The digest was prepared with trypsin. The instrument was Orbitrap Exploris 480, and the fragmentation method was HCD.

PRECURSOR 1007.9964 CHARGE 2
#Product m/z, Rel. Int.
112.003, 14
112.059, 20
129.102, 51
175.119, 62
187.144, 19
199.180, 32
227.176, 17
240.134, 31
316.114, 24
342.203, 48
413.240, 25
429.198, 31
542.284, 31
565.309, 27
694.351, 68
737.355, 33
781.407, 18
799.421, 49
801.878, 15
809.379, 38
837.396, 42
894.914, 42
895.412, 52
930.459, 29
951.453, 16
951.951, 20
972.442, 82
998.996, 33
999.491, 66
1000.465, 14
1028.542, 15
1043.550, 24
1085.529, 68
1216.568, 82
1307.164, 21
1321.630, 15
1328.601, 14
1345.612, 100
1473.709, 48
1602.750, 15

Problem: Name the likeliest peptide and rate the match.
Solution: LLDAEKEMLYDEFKDR, probability 99%

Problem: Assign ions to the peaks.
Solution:
m/z 1345.612: y10
m/z 1216.568: y9
m/z 972.442: y7
m/z 1085.529: y8
m/z 694.351: y5
m/z 999.491: prec-18^2 M+1
m/z 175.119: y1
m/z 895.412: y14^2 M+1
m/z 799.421: b7
m/z 1473.709: y11
m/z 342.203: b3
m/z 837.396: y13^2
m/z 894.914: y14^2
m/z 809.379: y6
m/z 737.355: y11^2
m/z 998.996: prec-18^2
m/z 199.180: a2
m/z 542.284: b5
m/z 429.198: int(LDAE)
m/z 930.459: b8
m/z 565.309: y4
m/z 413.240: b4
m/z 316.114: int(DAE)
m/z 1043.550: b9
m/z 951.951: y15^2 M+1
m/z 781.407: b7-18
m/z 227.176: b2
m/z 951.453: y15^2
m/z 801.878: y12^2
m/z 1602.750: y12
m/z 1321.630: b11